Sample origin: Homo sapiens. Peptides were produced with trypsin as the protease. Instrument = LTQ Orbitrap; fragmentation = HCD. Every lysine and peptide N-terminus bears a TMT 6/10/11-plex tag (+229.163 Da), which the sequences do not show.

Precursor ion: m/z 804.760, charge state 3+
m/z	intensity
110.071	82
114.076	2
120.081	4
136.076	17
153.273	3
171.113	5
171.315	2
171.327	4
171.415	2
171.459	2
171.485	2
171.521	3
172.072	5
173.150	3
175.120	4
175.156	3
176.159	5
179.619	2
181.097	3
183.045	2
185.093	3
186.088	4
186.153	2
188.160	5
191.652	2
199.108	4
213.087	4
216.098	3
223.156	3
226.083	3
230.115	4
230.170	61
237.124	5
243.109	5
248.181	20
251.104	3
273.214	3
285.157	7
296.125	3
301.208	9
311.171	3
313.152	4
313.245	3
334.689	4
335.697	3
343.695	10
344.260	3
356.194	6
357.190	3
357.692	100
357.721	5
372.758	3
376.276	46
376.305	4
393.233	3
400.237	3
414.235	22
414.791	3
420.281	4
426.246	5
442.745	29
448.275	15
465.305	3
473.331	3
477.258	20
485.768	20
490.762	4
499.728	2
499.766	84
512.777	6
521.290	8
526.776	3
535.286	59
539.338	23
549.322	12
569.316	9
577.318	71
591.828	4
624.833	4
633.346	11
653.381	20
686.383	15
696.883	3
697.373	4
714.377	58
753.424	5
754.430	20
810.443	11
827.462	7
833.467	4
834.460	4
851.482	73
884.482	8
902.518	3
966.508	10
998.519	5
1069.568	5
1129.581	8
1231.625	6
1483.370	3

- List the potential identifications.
  AFEHLGNALTYDPTNYK
Est. probability: 0.99
Other possibilities: none close

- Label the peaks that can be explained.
  376.28: y1 +K
539.34: y2 +Y
653.38: y3 +N
754.43: y4 +T
851.48: y5 +P
426.25: y5²⁺
966.51: y6 +D
1129.58: y7 +Y
301.21: b1 +A
448.28: b2 +F
577.32: b3 +E
714.38: b4 +H
357.69: b4²⁺
827.46: b5 +L
414.24: b5²⁺
884.48: b6 +G
442.75: b6²⁺
998.52: b7 +N
499.77: b7²⁺
1069.57: b8 +A
535.29: b8²⁺
591.83: b9²⁺ +L
833.47: y5-H2O
834.46: y5-NH3
490.76: b7-H2O²⁺
526.78: b8-NH3²⁺
633.35: b10-H2O²⁺
273.21: a1
420.28: a2
549.32: a3
686.38: a4
171.11: internal-LG
172.07: internal-GN
181.10: internal-PT-H2O
185.09: internal-DP-CO
186.09: internal-NA
199.11: internal-PT
213.09: internal-DP
216.10: internal-TN
243.11: internal-GNA
285.16: internal-LGN
313.15: internal-PTN
356.19: internal-LGNA
110.07: immonium H
120.08: immonium F
136.08: immonium Y
230.17: whole tag

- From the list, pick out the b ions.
  b1, b2, b3, b4, b5, b6, b7, b8 and b9.